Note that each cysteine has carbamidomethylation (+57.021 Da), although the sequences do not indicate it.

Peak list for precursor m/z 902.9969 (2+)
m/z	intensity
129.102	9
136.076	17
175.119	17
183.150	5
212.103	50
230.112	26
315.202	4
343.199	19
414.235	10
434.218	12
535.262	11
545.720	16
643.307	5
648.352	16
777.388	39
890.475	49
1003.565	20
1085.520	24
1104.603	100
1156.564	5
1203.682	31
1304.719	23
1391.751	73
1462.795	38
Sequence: ASALASTVTLLELTGMAR
Estimated probability: 99%
Modifications: none
Monoisotopic mass: 1803.9764 Da
Mass error: +1.6 ppm
Explained intensity: 87%
Bond coverage: 13 of 17
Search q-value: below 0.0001
Protein match: Arginine ABC transporter permease protein ArtM (PP_0280, Q88R54)
Organism: Pseudomonas putida
Residues the ladder does not order: A1-A3, G15-A17
Peak annotations:
y1 +R 175.119
y4 +GMA 434.218
y5 +T 535.262
y6 +L 648.352
y7 +E 777.388
y8 +L 890.475
y9 +L 1003.565
y10 +T 1104.603
y11 +V 1203.682
y12 +T 1304.719
y13 +S 1391.751
y14 +A 1462.795
b3 +ASA 230.112
b4 +L 343.199
b5 +A 414.235
b3-H2O 212.103
a4 315.202

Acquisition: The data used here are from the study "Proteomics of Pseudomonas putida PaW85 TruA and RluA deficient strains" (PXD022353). The sample was obtained from Pseudomonas putida KT2440. Conditions of this sample: strain: PaW85 (KT2440 isogenic); material: whole cells; genotype: rluA deletion; medium: M9 glucose + casamino acids; time: mid-log phase. Proteolysis: trypsin. Instrument = LTQ Orbitrap XL.